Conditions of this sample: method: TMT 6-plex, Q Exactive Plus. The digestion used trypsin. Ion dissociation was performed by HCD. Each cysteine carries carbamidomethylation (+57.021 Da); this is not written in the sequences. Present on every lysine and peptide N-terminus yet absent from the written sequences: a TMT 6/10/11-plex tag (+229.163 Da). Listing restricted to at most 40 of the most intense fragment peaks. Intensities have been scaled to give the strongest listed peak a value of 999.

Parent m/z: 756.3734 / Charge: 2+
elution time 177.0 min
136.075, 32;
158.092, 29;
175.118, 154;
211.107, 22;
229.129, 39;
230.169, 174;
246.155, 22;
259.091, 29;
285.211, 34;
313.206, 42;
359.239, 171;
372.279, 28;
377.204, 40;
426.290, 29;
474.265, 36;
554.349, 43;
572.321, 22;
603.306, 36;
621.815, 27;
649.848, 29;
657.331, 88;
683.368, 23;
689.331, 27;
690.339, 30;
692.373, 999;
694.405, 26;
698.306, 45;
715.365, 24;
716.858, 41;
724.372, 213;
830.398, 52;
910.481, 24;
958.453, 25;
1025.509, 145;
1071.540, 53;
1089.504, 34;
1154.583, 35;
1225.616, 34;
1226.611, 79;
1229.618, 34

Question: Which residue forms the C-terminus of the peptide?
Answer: R, that is, arginine.

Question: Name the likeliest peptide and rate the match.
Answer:
1. M[+15.9949]LQGM[+15.9949]SEDLAR, 0.99

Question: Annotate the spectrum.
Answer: [(158.092, "y(1)-17"), (175.118, "y(1)"), (229.129, "y(2)-17"), (230.169, "whole tag"), (246.155, "y(2)"), (359.239, "y(3)"), (377.204, "b(1)"), (426.290, "b(2)-64"), (474.265, "y(4)"), (554.349, "b(3)-64"), (603.306, "y(5)"), (690.339, "y(6)"), (724.372, "precursor-64^2"), (830.398, "y(8)-64"), (958.453, "y(9)-64"), (1071.540, "y(10)-64"), (1089.504, "b(8)-64")]

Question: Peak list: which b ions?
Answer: b1.

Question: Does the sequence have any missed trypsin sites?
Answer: Missed cleavages: none.